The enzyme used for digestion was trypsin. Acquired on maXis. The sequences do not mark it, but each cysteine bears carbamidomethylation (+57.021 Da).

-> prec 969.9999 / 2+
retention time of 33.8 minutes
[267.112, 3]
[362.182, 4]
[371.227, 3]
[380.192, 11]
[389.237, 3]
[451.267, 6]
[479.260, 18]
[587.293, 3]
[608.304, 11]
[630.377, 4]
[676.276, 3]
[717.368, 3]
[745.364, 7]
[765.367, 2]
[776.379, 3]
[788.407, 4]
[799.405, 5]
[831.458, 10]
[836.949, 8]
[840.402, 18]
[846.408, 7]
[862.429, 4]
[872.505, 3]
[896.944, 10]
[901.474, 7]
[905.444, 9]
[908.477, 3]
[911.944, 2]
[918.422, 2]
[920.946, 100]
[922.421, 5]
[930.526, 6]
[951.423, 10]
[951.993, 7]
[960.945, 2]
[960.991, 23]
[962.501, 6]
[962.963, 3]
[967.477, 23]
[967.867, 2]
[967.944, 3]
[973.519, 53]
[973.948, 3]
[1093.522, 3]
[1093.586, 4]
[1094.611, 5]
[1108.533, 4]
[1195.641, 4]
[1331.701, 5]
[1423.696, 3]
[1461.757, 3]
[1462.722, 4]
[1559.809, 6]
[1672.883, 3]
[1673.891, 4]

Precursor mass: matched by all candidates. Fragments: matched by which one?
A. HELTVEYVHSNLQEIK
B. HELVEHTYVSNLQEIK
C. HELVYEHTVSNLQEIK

Answer: B, HELVEHTYVSNLQEIK.

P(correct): 0.99
Interpreted peaks:
389.237 → y3
630.377 → y5
831.458 → y7
930.526 → y8
1093.586 → y9
1331.701 → y11
1559.809 → y13
1672.883 → y14
836.949 → y14(2+)
901.474 → y15(2+)
267.112 → b2
380.192 → b3
479.260 → b4
608.304 → b5
745.364 → b6
846.408 → b7
1108.533 → b9
840.402 → b14(2+)
896.944 → b15(2+)
371.227 → y3-H2O
362.182 → b3-H2O
451.267 → a4
717.368 → a6
960.991 → prec-H2O(2+)
1673.891 → y14 M+1